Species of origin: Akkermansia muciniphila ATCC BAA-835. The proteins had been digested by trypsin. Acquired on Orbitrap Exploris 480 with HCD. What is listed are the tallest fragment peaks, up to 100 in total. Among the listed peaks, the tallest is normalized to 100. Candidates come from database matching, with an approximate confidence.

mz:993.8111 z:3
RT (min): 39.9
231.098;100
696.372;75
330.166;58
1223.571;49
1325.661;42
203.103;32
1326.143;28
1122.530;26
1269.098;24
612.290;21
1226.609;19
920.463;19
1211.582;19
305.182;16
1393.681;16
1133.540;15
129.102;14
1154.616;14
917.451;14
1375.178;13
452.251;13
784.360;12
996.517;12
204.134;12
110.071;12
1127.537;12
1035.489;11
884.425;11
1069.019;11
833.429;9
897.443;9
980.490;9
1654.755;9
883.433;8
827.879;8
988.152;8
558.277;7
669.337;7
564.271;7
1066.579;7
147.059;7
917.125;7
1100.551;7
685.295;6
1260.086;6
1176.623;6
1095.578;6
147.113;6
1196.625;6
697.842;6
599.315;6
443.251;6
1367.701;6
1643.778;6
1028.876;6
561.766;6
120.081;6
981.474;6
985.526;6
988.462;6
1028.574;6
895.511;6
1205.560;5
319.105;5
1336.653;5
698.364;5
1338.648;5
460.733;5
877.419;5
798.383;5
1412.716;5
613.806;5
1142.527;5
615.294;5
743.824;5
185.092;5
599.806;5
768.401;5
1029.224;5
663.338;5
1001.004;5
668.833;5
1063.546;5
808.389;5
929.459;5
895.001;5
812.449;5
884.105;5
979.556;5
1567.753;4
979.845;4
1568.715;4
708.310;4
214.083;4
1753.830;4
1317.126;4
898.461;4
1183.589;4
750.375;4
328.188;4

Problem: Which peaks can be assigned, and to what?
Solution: y1 = 147.113, y2 = 204.134, y3 = 305.182, y4 = 452.251, y5 = 599.315, y6 = 696.372, y7 = 833.429, y8 = 920.463, y8²⁺ = 460.733, y9 = 1035.489, y10 = 1122.530, y10²⁺ = 561.766, y11 = 1223.571, y11²⁺ = 612.290, y12 = 1336.653, y12²⁺ = 668.833, y13 = 1393.681, y14²⁺ = 784.360, y15 = 1654.755, y15²⁺ = 827.879, y16 = 1753.830, y16²⁺ = 877.419, y19²⁺ = 1069.019, y20²⁺ = 1133.540, y22²⁺ = 1211.582, y23²⁺ = 1269.098, y25²⁺ = 1375.178, b2 = 231.098, b3 = 330.166, b4 = 443.251, b5 = 558.277, b6 = 615.294, b10 = 1127.537, b10²⁺ = 564.271, b11 = 1226.609, b11²⁺ = 613.806, b12 = 1325.661, b12²⁺ = 663.338, b13 = 1412.716, b15 = 1643.778, b17²⁺ = 929.459, b21²⁺ = 1142.527, y1-H2O = 129.102, y11-H2O = 1205.560, y23-H2O²⁺ = 1260.086, y24-NH3²⁺ = 1317.126, b13-H2O²⁺ = 697.842, a2 = 203.103, int(SC(pam)G) = 319.105, int(VID) = 328.188, immonium H = 110.071, immonium F = 120.081, y12²⁺ M+1 = 669.337

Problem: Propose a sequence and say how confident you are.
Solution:
- TEVIDGVEHFVVSC(pam)GITSDSHPFFTGK: highly likely